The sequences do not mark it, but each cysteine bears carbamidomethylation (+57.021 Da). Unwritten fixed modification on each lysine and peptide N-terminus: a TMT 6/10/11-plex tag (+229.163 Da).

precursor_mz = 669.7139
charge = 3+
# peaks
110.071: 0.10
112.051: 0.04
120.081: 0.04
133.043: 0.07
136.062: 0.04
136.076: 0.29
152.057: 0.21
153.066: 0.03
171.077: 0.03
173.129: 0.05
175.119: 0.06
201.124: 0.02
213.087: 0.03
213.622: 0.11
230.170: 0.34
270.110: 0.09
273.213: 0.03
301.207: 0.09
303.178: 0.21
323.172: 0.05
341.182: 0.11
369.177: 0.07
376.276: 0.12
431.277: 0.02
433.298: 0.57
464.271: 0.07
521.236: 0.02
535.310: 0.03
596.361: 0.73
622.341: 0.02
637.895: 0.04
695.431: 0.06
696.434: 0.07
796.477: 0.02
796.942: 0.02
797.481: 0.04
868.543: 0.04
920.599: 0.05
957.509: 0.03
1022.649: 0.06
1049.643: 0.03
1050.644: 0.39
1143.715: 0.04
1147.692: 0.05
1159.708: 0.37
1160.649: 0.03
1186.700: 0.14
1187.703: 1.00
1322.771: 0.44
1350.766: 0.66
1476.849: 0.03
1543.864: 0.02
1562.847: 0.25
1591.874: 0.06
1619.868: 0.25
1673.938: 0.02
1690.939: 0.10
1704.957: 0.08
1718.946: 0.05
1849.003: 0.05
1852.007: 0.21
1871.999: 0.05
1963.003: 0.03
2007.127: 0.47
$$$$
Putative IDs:
1. AYASPAKLESIDGAR (confidence 90%)
Monoisotopic mass: 2006.1202 Da | Matched intensity: 20% | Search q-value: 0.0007 | Protein match: Glutamine amidotransferase-like class 1 domain-containing protein 1 (GATD1, Q8NB37) | Neutral mass: 2006.120 Da | Stretches of unproven order: P5-K7, L8-S10, I11-D12, G13-A14
What each peak is: 175.119 -> y1, 303.178 -> y3, 1543.864 -> y13, 301.207 -> b1, 464.271 -> b2, 535.310 -> b3, 622.341 -> b4, 1147.692 -> b7, 1476.849 -> b10, 1704.957 -> b12, 273.213 -> a1, 2007.127 -> precursor, 136.076 -> imm. Y, 230.170 -> intact tag

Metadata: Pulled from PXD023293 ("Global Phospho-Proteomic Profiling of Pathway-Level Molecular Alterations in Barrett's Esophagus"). organism=Homo sapiens. Proteins were subjected to digestion with trypsin. The instrument was Q Exactive HF-X. Processing: isotope clusters collapsed and converted to charge 1; other peaks left as measured.